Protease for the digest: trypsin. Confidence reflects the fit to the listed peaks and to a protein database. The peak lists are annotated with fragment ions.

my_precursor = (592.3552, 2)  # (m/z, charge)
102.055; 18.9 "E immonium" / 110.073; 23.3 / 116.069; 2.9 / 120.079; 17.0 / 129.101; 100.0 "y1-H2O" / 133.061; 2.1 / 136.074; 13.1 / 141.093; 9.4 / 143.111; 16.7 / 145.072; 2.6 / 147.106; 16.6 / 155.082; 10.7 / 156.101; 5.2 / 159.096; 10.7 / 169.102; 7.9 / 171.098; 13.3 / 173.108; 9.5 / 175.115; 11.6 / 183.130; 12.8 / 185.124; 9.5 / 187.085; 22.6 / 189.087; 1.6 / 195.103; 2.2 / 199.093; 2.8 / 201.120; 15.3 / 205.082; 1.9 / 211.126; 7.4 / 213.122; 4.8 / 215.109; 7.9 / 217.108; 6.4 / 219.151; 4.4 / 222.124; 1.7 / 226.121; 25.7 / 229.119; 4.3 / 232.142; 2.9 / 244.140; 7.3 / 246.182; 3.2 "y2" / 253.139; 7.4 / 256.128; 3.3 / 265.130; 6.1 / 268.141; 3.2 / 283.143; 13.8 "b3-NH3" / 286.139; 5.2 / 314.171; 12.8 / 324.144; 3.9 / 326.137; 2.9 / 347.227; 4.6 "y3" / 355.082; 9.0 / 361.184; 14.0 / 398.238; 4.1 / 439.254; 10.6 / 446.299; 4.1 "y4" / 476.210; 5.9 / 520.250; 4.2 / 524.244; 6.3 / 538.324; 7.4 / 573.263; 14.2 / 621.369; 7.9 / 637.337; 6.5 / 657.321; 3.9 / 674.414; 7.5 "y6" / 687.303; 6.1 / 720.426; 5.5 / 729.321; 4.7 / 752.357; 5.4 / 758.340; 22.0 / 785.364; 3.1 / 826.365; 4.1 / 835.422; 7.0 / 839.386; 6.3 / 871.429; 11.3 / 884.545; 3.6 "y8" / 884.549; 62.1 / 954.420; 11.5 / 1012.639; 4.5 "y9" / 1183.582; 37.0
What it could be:
- GNKPIVEVTVK, 90%
Elemental formula: C53H94N14O16
Calculated mass: 1182.6972 Da
Error: -1.2 ppm
Share of listed intensity explained: 20%
Cleavages seen: 6 of 10
Precursor neutral mass: 1182.696 Da
Order taken from the database: G1-N2, P4-I5, V6-E7, V10-K11